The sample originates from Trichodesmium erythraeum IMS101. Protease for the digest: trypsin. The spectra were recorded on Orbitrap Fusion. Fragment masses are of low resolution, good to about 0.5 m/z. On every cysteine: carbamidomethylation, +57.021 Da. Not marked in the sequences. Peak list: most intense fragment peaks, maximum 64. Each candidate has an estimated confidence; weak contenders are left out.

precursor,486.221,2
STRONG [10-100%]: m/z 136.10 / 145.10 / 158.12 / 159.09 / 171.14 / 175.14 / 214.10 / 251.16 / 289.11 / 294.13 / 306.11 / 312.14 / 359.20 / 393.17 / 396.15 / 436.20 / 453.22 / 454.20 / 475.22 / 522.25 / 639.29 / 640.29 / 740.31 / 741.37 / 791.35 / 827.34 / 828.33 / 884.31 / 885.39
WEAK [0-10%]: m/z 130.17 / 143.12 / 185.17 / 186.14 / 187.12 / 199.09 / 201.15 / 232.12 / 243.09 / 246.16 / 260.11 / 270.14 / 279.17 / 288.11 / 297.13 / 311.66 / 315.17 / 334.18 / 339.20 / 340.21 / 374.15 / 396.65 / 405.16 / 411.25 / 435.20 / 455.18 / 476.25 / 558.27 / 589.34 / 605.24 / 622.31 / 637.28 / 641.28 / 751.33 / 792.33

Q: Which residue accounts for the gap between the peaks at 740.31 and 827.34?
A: The match is serine (S): gap 87.03, residue mass 87.03.

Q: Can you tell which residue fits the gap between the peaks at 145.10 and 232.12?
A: It works out to 87.02, which fits serine (S) (residue mass 87.03).

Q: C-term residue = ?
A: Arginine, symbol R.

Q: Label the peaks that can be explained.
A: 175.14 -> y1, 306.11 -> y2, 453.22 -> y3, 639.29 -> y4, 740.31 -> y5, 827.34 -> y6, 884.31 -> y7, 145.10 -> b2, 232.12 -> b3, 288.11 -> y2-H2O, 289.11 -> y2-NH3, 435.20 -> y3-H2O, 436.20 -> y3-NH3, 405.16 -> y6-H2O^2, 214.10 -> b3-H2O, 315.17 -> b4-H2O, 159.09 -> immonium W, 454.20 -> y3 M+1, 640.29 -> y4 M+1, 828.33 -> y6 M+1, 885.39 -> y7 M+1

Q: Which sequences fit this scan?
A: SGSTWFMR
ID confidence: 90%

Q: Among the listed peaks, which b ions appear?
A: b2 and b3.

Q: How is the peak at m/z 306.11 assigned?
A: The ion at m/z 306.11 is y2, corresponding to the last 2 residues (MR), charge 1+.

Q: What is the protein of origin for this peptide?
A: Sulfotransferase (Tery_1481, Q115Q4), residues 167 to 174.

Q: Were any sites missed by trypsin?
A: No.